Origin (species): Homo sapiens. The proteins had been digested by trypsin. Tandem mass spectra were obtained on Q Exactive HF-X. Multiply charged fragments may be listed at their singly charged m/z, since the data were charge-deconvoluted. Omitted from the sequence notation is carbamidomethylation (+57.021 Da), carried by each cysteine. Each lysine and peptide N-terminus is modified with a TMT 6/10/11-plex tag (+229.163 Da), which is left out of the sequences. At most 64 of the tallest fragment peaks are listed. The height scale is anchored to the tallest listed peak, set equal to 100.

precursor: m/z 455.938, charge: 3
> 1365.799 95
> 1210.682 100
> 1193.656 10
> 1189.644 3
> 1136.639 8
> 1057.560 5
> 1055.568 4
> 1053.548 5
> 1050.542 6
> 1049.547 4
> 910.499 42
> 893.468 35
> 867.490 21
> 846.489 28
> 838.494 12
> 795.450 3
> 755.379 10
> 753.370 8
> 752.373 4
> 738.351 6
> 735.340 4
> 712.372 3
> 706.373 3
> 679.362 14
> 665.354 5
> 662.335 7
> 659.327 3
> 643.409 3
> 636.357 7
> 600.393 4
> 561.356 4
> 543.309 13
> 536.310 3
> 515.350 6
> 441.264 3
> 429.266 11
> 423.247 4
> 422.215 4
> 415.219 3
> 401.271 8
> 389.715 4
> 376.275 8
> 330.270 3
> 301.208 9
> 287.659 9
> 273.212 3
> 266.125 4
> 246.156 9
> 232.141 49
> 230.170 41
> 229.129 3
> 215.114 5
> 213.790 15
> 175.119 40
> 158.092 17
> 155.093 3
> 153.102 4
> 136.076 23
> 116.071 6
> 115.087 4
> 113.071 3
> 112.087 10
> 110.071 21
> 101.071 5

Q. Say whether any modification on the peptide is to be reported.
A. The answer is no.

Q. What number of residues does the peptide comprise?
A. Number of residues: 7.

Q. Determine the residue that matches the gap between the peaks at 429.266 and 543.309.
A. The residue mass of asparagine (N) is 114.043, which matches the gap of 114.043.

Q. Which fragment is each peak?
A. 175.119: y1 +R; 301.208: b1 +A; 429.266: b2 +Q; 543.309: b3 +N; 706.373: b4 +Y; 158.092: y1-NH3; 515.350: y2-NH3; 643.409: y3-NH3; 273.212: a1; 401.271: a2; 1365.799: p; 101.071: imm Q; 112.087: imm R-NH3; 136.076: imm Y; 230.170: whole tag

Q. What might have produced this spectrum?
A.
* AQNYQKR (confidence 98%)

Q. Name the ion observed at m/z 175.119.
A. m/z: 175.119 | Ion: y1 | Description: the last residue (R), charge 1+

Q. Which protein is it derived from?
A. Opioid growth factor receptor (OGFR, Q9NZT2), residues 193 to 199.

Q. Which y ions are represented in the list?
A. y1.

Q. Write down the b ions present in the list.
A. b1, b2, b3 and b4.